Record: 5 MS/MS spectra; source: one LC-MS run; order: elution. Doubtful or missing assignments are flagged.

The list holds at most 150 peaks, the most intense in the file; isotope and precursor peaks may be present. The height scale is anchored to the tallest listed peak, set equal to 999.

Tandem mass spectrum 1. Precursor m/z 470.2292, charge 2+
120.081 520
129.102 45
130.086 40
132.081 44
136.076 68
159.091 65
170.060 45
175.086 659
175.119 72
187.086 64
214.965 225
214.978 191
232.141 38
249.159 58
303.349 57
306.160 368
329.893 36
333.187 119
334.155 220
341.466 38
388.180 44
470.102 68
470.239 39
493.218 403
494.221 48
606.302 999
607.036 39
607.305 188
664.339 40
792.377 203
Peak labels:
175.12: y1
232.14: y2
333.19: y3
493.22: y4
606.30: y5
792.38: y6
334.16: b2
388.18: y6-NH3²⁺
306.16: a2
120.08: immonium F
159.09: immonium W
494.22: y4 M+1
607.31: y5 M+1
Peptide call: FWLC(+57.02)TGR (prob. 0.99)
Error: +0.6 ppm
Specificity: one end was not made by the enzyme
Order taken from the database: none

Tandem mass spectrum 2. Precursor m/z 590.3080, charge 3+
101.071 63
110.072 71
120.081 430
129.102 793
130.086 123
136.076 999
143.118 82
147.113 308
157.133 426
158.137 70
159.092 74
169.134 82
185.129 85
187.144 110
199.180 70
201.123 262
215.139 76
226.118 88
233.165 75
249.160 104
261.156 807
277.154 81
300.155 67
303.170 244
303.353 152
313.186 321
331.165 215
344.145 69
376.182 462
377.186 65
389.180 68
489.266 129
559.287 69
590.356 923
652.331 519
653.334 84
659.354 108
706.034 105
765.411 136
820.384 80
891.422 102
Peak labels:
147.11: y1
261.16: y2
376.18: y3
489.27: y4
652.33: y5
765.41: y6
185.13: b2
313.19: b3
820.38: b7
891.42: b8
129.10: y1-H2O
130.09: y1-NH3
559.29: b5-H2O
157.13: a2
249.16: internal IY-CO
277.15: internal IY
300.16: internal DAL
101.07: immonium Q
136.08: immonium Y
158.14: a2 M+1
377.19: y3 M+1
653.33: y5 M+1
Peptide call: AIQYTQDALIYLN(+0.98)NK (prob. 0.95); else AIQYTQDALIYLNN(+0.98)K (prob. 0.05)
The fragments leave the site open.
Error: -1.2 ppm
Order taken from the database: A1-I2, Y4-D7

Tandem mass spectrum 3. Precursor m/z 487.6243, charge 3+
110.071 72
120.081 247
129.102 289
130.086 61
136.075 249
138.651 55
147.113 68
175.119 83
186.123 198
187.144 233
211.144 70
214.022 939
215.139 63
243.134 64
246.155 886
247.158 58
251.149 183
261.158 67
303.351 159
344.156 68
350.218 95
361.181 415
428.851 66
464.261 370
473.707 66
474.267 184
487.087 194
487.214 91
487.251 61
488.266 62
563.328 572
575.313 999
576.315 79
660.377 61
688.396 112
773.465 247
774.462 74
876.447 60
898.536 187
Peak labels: no assignments
Peptide call: unidentified

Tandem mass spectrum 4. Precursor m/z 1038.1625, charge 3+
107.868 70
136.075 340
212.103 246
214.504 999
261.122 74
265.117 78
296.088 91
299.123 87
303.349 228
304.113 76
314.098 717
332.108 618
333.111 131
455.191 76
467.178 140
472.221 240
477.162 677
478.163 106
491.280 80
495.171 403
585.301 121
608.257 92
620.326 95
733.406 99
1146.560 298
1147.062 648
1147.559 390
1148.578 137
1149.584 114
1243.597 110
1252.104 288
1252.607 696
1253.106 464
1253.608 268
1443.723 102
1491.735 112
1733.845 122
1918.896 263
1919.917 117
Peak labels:
491.28: y4
620.33: y5
733.41: y6
1443.72: y12
1147.06: y19²⁺
1252.61: y21²⁺
332.11: b3
495.17: b4
608.26: b5
1243.60: y21-H2O²⁺
314.10: b3-H2O
477.16: b4-H2O
304.11: a3
467.18: a4
212.10: internal PN
261.12: internal PY
265.12: internal TY
472.22: internal PNPY
585.30: internal PNPYI
136.08: immonium Y
333.11: b3 M+1
478.16: b4-H2O M+1
1147.56: y19²⁺ M+1
1253.11: y21²⁺ M+1
1253.61: y21²⁺ M+2
Peptide call: DDTYIPNPYIGQYQFFTEADIEDTKK as its M+1 isotope (prob. 0.90)
Order taken from the database: D1-T3, P6-N7, P8-Q14, F15-D20, D23-K26

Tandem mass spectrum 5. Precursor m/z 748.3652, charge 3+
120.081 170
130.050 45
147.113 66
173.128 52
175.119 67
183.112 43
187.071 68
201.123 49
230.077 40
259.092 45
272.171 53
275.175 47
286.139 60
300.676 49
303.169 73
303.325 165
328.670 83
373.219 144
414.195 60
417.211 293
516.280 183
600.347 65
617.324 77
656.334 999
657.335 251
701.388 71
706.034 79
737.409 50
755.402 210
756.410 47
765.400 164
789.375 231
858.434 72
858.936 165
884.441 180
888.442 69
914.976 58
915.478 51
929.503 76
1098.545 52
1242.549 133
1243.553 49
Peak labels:
175.12: y1
272.17: y2
373.22: y3
656.33: y6
328.67: y6²⁺
755.40: y7
884.44: y8
1242.55: y12
303.17: b2
417.21: b3
516.28: b4
617.32: b5
789.38: b7
888.44: b8
1098.55: b10-H2O
275.18: a2
173.13: internal VT-CO
183.11: internal VT-H2O
187.07: internal GE
201.12: internal VT
230.08: internal DGG
259.09: internal EE
286.14: internal IDG
120.08: immonium F
657.34: y6 M+1
756.41: y7 M+1
1243.55: y12 M+1
Peptide call: (+42.01)-IFNVTGDVIDGGEEVPADTPR (prob. 0.85)
Error: -0.7 ppm
Order taken from the database: I1-F2, G6-D7, D10-E13, P16-D18

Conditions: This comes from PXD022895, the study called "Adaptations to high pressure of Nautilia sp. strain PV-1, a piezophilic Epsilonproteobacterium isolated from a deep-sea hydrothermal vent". The sample derives from Nautilia sp. PV-1. The sample: strain: PV-1; material: cells; genome: NZ_CP026530. Proteolysis: trypsin. Instrument = Q Exactive HF.